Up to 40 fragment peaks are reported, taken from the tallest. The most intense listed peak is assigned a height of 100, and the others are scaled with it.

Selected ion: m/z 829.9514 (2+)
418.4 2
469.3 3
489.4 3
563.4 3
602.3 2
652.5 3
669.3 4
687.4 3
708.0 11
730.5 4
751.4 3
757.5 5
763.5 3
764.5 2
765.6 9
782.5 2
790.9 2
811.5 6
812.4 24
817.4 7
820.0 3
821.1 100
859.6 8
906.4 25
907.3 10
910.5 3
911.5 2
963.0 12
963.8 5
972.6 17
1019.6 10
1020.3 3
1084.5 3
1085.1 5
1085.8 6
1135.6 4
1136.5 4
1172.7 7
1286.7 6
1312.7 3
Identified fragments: y4 418.4; y5 +A 489.4; y6 +I 602.3; y7 +Q 730.5; y8 +E 859.6; y9 +I 972.6; y10 +I 1085.8; y11 +S 1172.7; y12 +N 1286.7; y13^2 +K 708.0; y14^2 +D 765.6; b6 687.4; b12 1312.7; b4-H2O 469.3; b6-H2O 669.3; b7-H2O 782.5; p-H2O^2 821.1
Peptide: EDKNSIIEQIAATVK
Certainty: 99%
PTMs: none; Calculated mass: 1657.8887 Da; Precursor error: -0.3 ppm; Explained intensity: 56%; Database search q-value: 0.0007

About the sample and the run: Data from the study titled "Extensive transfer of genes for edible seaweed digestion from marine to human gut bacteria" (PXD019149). Origin (species): Bacteroides thetaiotaomicron. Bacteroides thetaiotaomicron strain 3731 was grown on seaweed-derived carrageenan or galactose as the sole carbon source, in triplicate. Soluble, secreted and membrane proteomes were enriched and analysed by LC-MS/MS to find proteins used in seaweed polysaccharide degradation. Conditions of this sample: strain: 3731. The proteins were cleaved with trypsin. Fragmentation was carried out by CID, with LTQ Orbitrap Classic as the instrument. Fragment masses are of low resolution, good to about 0.5 m/z.